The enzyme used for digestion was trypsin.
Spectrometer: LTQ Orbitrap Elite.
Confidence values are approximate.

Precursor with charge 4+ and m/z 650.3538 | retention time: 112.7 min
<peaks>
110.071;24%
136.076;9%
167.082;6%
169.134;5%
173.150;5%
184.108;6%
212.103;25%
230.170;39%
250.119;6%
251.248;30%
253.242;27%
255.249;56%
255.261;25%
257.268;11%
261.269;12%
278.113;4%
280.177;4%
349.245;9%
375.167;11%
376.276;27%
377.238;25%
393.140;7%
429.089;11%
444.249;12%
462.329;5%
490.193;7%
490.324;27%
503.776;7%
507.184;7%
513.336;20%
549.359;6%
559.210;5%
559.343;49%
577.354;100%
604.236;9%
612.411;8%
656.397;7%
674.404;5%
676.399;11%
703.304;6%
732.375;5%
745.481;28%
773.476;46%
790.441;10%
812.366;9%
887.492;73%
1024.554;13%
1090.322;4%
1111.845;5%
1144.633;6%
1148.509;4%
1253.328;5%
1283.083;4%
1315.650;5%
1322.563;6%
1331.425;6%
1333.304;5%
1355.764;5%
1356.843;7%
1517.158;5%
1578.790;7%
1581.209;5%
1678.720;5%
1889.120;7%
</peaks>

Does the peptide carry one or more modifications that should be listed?
Yes, list a TMT 6/10/11-plex tag on the N-terminus and a TMT 6/10/11-plex tag on K18.

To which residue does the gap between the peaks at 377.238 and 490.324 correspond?
The residue mass of leucine or isoleucine (L/I) is 113.084, which matches the gap of 113.086.

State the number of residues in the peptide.
18 amino acid residues.

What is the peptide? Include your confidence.
[+229.1629]-FLSPVVPNYDNVHPNYHK[+229.1629]
Posterior probability: 0.99

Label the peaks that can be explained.
110.07 [imm(H)] | 136.08 [imm(Y)] | 184.11 [internal PN-CO] | 212.10 [internal PN] | 230.17 [cleaved tag] | 250.12 [internal NY-CO] | 278.11 [internal NY] | 349.25 [a1] | 375.17 [internal PNY] | 376.28 [y1] | 377.24 [b1] | 393.14 [internal NYD] | 444.25 [y5++] | 462.33 [a2] | 490.19 [internal PNYD] | 490.32 [b2] | 507.18 [internal NYDN] | 513.34 [y2] | 549.36 [a3] | 559.34 [b3-H2O] | 577.35 [b3] | 604.24 [internal PNYDN] | 656.40 [b4-H2O] | 674.40 [b4] | 676.40 [y3] | 703.30 [internal PNYDNV] | 745.48 [a5] | 773.48 [b5] | 790.44 [y4] | 887.49 [y5] | 1024.55 [y6]

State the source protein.
Eukaryotic translation initiation factor 3 subunit L (EIF3L, A0A3Q2C6V5), residues 415 to 432.

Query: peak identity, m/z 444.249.
m/z 444.249 is labelled y5++, which refers to the last 5 residues (PNYHK), charge 2+.

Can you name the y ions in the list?
y1, y2, y3, y4, y5 and y6.

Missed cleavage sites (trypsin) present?
The peptide contains none.